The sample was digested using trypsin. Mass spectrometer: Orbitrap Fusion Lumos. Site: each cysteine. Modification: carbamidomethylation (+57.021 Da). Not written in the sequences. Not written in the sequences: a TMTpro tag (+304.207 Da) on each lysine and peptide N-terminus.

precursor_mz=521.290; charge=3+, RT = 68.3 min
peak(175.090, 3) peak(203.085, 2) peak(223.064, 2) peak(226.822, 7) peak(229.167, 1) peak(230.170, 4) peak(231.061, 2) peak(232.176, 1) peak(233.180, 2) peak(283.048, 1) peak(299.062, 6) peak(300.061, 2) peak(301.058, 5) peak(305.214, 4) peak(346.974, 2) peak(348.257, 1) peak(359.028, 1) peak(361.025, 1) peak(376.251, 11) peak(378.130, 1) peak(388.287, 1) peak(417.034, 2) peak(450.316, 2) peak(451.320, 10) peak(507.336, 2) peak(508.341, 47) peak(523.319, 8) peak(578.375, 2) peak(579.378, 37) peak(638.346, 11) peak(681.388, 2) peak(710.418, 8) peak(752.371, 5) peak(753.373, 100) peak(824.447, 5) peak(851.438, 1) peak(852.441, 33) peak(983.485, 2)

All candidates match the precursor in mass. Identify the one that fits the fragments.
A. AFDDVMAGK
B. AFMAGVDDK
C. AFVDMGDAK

A, that is, AFDDVMAGK. For the b and y ions, the match counts are 10 for A, 3 for B and 3 for C.

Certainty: almost certain, 99%
Peaks accounted for: y1 = 451.320, y2 = 508.341, y3 = 579.378, y4 = 710.418, b1 = 376.251, b2 = 523.319, b3 = 638.346, b4 = 753.373, b5 = 852.441, b6 = 983.485, a1 = 348.257, a5 = 824.447, int. MA-CO = 175.090, int. MA = 203.085, int. DD = 231.061, int. FDD = 378.130, cleaved tag = 305.214